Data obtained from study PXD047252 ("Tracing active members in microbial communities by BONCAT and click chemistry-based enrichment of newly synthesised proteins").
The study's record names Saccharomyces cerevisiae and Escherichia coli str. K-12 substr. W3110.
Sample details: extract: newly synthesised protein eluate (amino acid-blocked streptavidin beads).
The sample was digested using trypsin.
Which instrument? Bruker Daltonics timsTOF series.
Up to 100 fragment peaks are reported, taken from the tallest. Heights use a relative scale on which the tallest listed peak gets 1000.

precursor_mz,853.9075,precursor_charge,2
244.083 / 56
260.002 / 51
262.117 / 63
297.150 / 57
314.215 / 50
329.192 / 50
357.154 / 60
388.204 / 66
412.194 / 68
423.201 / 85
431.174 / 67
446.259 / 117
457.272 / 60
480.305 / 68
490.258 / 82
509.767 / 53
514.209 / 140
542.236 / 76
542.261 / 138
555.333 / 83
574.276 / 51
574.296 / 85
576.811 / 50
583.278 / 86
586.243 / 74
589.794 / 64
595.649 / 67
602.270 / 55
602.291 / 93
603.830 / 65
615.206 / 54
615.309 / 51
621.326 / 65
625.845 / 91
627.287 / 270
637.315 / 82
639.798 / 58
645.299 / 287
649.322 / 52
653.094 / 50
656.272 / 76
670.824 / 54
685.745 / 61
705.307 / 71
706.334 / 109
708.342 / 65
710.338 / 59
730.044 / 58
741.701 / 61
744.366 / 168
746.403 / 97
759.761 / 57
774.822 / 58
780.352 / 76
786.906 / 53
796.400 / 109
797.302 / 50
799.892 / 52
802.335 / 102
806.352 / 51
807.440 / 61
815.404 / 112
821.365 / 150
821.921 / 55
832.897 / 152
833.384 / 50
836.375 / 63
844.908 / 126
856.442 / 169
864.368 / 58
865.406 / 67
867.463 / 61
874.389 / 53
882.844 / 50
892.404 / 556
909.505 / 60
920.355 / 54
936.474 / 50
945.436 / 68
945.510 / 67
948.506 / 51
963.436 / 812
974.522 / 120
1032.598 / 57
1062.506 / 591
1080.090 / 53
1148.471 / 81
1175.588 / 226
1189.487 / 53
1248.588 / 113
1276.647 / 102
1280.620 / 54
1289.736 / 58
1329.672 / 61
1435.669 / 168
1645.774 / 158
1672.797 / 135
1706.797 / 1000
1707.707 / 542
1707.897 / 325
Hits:
  (+43.01)-VGAC(+57.02)TLVAADSETVDR, 70%
Labelled peaks: 490.258: y4 | 706.334: y6 | 821.365: y7 | 892.404: y8 | 963.436: y9 | 1062.506: y10 | 1175.588: y11 | 1276.647: y12 | 431.174: b4 | 645.299: b6 | 744.366: b7 | 815.404: b8 | 602.270: y5-NH3 | 874.389: y8-H2O | 945.436: y9-H2O | 710.338: y13-NH3 2+ | 514.209: b5-H2O | 627.287: b6-H2O | 844.908: prec-H2O 2+ | 1706.797: prec